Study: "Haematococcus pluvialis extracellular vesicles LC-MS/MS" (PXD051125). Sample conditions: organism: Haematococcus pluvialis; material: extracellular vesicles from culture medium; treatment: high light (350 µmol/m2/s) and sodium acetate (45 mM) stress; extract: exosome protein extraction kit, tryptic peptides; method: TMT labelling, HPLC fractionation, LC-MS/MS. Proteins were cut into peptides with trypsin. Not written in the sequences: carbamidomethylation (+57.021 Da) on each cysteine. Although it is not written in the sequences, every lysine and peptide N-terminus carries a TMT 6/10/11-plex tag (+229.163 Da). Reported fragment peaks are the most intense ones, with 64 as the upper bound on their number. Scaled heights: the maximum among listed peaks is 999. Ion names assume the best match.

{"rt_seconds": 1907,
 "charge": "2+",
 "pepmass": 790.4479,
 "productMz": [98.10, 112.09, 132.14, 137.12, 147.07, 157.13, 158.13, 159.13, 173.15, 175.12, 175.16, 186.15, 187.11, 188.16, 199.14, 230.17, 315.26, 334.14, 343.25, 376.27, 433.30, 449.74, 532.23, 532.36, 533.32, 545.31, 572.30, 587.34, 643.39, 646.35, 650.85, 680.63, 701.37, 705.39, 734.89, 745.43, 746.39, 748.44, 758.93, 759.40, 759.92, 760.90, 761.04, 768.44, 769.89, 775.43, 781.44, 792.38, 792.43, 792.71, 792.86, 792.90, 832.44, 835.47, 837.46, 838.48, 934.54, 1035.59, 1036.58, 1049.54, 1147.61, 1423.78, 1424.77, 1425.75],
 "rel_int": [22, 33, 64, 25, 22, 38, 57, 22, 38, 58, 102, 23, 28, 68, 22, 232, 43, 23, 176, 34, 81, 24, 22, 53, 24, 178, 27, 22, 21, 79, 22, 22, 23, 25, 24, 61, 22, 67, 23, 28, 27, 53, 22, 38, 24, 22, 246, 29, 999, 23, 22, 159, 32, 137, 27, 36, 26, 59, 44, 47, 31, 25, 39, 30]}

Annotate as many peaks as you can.
376.27 is y1 +K, 433.30 is y2 +G, 532.36 is y3 +V, 748.44 is y5 +SE, 835.47 is y6 +S, 934.54 is y7 +V, 1035.59 is y8 +T, 343.25 is b1 +L, 545.31 is b3 +SD, 646.35 is b4 +T, 745.43 is b5 +V, 1147.61 is b9, 643.39 is y4-H2O, 315.26 is a1, 781.44 is p-H2O++, 230.17 is tag ion

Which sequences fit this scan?
LSDTVSSEVGK
Confidence: 99%

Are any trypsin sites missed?
No, none.